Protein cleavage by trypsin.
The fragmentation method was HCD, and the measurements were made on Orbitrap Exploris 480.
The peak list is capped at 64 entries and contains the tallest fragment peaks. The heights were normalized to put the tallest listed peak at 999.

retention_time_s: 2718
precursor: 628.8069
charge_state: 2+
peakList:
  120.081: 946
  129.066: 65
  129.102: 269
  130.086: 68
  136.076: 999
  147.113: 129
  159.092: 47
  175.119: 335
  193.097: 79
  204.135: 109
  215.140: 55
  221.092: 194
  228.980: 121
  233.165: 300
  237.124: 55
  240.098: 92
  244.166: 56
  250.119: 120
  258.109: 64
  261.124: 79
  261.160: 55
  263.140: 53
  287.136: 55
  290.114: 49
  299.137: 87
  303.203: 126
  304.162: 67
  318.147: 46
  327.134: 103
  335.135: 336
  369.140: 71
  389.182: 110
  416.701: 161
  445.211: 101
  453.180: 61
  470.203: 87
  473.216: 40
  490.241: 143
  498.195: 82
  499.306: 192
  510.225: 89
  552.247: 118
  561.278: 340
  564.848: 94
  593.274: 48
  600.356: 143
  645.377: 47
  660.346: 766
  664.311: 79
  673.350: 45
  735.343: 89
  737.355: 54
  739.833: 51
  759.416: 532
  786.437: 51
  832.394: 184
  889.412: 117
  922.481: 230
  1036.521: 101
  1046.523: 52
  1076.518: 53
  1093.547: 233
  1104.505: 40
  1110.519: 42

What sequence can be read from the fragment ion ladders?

The neutral mass calculated from the precursor m/z 628.8069 and charge 2+ is 1255.599 Da.

Start at 19.018 (water plus a proton) and follow the y series from the C-terminus:
y1 175.119: +156.101 = R
y2 304.162: +129.043 = E
y3 490.241: +186.079 = W
y4 561.278: +71.037 = A
y5 660.346: +99.068 = V
y6 759.416: +99.070 = V
y7 922.481: +163.065 = Y
y8 1036.521: +114.040 = N
y9 1093.547: +57.026 = G
Mass difference, last y ion to MH+: 163.06 = Y

The b-ion series, read from the N-terminus, with a start of 1.007 (one proton):
b2 221.092: +220.085 = perhaps G + Y (order unknown)
b3 335.135: +114.043 = N
b4 498.195: +163.060 = Y

The matching peptide is YGNYVVAWER; 1255.599 Da is its calculated mass.

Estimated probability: 0.99
Peak annotations: 175.12 is y1 +R, 304.16 is y2 +E, 490.24 is y3 +W, 561.28 is y4 +A, 660.35 is y5 +V, 759.42 is y6 +V, 922.48 is y7 +Y, 1036.52 is y8 +N, 1093.55 is y9 +G, 221.09 is b2 +YG, 335.14 is b3 +N, 498.20 is b4 +Y, 287.14 is y2-NH3, 473.22 is y3-NH3, 1076.52 is y9-NH3, 193.10 is a2, 470.20 is a4, 263.14 is int(YV), 136.08 is imm(Y), 159.09 is imm(W)